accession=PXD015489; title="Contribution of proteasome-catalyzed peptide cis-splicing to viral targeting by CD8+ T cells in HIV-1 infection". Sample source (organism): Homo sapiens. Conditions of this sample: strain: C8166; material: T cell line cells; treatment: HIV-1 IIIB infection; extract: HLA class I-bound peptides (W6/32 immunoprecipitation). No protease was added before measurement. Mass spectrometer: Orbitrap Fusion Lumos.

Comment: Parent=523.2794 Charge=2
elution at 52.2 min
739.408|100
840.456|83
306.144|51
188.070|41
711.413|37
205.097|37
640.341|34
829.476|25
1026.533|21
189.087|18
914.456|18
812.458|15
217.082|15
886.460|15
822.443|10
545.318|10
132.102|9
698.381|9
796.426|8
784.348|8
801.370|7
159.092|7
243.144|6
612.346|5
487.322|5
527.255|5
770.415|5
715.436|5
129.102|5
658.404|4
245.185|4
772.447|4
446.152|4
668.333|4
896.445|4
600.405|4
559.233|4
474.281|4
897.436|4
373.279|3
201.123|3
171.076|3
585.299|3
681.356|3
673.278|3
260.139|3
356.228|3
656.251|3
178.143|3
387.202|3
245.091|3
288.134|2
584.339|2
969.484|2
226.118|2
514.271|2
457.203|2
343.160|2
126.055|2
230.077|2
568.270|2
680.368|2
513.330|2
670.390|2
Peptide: SENDLNKLL, probability 99%
Calculated monoisotopic mass: 1044.5451 Da; Precursor mass error: -0.9 ppm; Explained intensity: 23%; Cleavages seen: 7 of 8; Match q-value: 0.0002; Residues whose order the peaks leave open: S1-E2
Peak labels:
* 132.102 = y1
* 189.087 = a2
* 217.082 = b2
* 245.185 = y2
* 343.160 = int(NDL)
* 356.228 = int(LNK)
* 373.279 = y3
* 446.152 = b4
* 457.203 = int(NDLN)
* 487.322 = y4
* 514.271 = parent-H2O²⁺
* 559.233 = b5
* 600.405 = y5
* 656.251 = b6-NH3
* 673.278 = b6
* 715.436 = y6
* 784.348 = b7-NH3
* 801.370 = b7
* 829.476 = y7
* 886.460 = a8
* 896.445 = b8-H2O
* 897.436 = b8-NH3
* 914.456 = b8